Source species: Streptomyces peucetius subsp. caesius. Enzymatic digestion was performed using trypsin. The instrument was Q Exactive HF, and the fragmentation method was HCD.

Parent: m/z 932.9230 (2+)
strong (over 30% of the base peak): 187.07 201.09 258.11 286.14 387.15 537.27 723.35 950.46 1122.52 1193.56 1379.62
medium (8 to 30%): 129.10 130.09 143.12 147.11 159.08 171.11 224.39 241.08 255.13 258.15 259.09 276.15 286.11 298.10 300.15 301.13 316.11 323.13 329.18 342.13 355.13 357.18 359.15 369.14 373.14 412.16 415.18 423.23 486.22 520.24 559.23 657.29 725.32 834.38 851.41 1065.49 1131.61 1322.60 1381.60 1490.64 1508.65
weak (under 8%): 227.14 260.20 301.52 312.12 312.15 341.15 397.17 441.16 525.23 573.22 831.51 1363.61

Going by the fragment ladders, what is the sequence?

The precursor ion (m/z 932.9230, charge 2+) has a neutral mass of 1863.831 Da.

Take water plus a proton (19.018) as the start and read the y series from the C-terminus:
y1 147.11: +128.09 = K
y2 276.15: +129.04 = E
y3 423.23: +147.08 = F
y4 537.27: +114.04 = N
y5 723.35: +186.08 = W
y6 851.41: +128.06 = Q
y7 950.46: +99.05 = V
y8 1065.49: +115.03 = D
y9 1122.52: +57.03 = G
y10 1193.56: +71.04 = A
y11 1322.60: +129.04 = E
y12 1379.62: +57.02 = G
y13 1508.65: +129.03 = E
What is left from the last y ion to MH+: 356.19 = a gap of unknown composition

b-ion series, N-terminus onward, starting at 1.007 (a proton):
b2 171.11: +170.10 = maybe A + V, or G + L/I; order not shown
b3 286.14: +115.03 = D
b4 357.18: +71.04 = A
b5 486.22: +129.04 = E

That gives [170.10 Da]DAEGEAGDVQWNFEK; these steps do not settle the rest.

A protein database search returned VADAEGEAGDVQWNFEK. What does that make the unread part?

The gap of 170.10 is VA, calculated 170.106.
Whole peptide: calculated 1863.828 Da, measured 1863.831.

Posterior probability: 0.99
Annotated peaks: 129.10 [y1-H2O+] | 130.09 [y1-NH3+] | 143.12 [a2+] | 147.11 [y1+] | 159.08 [int AD-CO] | 171.11 [b2+] | 187.07 [int AD] | 201.09 [int AE] | 258.11 [int ADA] | 258.15 [a3+] | 276.15 [y2+] | 286.14 [b3+] | 298.10 [int DAE-H2O] | 301.13 [int WN] | 316.11 [int DAE] | 329.18 [a4+] | 357.18 [b4+] | 373.14 [int DAEG] | 387.15 [int ADAE] | 423.23 [y3+] | 486.22 [b5+] | 520.24 [y4-NH3+] | 525.23 [b6-H2O+] | 537.27 [y4+] | 723.35 [y5+] | 834.38 [y6-NH3+] | 851.41 [y6+] | 950.46 [y7+] | 1065.49 [y8+] | 1122.52 [y9+] | 1193.56 [y10+] | 1322.60 [y11+] | 1379.62 [y12+] | 1490.64 [y13-H2O+] | 1508.65 [y13+]